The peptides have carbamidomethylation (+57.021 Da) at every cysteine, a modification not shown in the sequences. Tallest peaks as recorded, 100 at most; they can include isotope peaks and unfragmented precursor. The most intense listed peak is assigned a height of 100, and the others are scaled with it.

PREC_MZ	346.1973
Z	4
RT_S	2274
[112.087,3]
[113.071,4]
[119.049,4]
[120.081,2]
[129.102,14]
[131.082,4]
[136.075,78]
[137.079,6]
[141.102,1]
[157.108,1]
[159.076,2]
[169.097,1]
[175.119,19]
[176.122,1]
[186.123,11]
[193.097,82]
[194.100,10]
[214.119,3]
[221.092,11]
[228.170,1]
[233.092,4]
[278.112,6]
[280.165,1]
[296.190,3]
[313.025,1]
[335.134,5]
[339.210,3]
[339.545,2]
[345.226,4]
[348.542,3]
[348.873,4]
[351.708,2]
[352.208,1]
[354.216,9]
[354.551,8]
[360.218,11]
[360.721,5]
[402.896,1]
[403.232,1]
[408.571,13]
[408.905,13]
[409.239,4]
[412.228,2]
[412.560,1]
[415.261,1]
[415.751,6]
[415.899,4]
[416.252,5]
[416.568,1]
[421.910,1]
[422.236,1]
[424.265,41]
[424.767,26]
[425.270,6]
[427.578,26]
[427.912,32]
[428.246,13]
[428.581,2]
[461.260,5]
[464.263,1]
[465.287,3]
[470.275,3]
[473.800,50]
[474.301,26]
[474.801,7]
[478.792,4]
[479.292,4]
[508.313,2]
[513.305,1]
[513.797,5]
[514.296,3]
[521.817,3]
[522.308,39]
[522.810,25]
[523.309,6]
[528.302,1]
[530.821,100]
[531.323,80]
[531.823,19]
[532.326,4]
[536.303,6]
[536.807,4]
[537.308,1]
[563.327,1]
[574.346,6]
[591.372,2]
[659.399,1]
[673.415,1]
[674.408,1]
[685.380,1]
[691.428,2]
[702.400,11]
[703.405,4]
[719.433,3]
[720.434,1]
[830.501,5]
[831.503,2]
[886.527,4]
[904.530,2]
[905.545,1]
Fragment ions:
y1 +R	175.119
y4 +LFR	591.372
y4++	296.190
y5 +Q	719.433
y5++	360.218
y6++ +K	424.265
y7++ +V	473.800
y8++ +N	530.821
y8+++	354.216
y9+++ +Y	408.571
y10+++ +G	427.578
b2 +TG	159.076
y1-H2O	157.108
y3-NH3	461.260
y4-NH3	574.346
y5-NH3	702.400
y5-NH3++	351.708
y6-NH3	830.501
y6-NH3++	415.751
y7-NH3++	465.287
y8-NH3++	522.308
a2	131.082
NV-CO internal	186.123
GY-CO internal	193.097
NV internal	214.119
GY internal	221.092
VK internal	228.170
YN internal	278.112
GYN internal	335.134
NVKQ internal	470.275
immonium R-NH3	112.087
immonium F	120.081
immonium Y	136.075
immonium Y iso1	137.079
y1 iso1	176.122
GY-CO internal iso1	194.100
y5-NH3++ iso1	352.208
y8+++ iso1	354.551
y5++ iso1	360.721
y9+++ iso1	408.905
y9+++ iso2	409.239
y6-NH3++ iso1	416.252
y6++ iso1	424.767
y6++ iso2	425.270
y10+++ iso1	427.912
y10+++ iso2	428.246
y10+++ iso3	428.581
y7++ iso1	474.301
y7++ iso2	474.801
y8-NH3++ iso1	522.810
y8-NH3++ iso2	523.309
y8++ iso1	531.323
y8++ iso2	531.823
y8++ iso3	532.326
y5-NH3 iso1	703.405
y5 iso1	720.434
y6-NH3 iso1	831.503
Possible identities:
1) TGYNVKQLFRR - 0.99
Elemental formula: C62H100N20O16
Calculated monoisotopic mass: 1380.7626 Da
Cleavages seen: 8 of 10
Protein: Ras-related protein Rab-6B (RAB6B, Q9NRW1)
Protein positions: 159-169
Species: Homo sapiens

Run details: The sample under study is from Homo sapiens. The protease used was trypsin. The peptide ions were fragmented by HCD.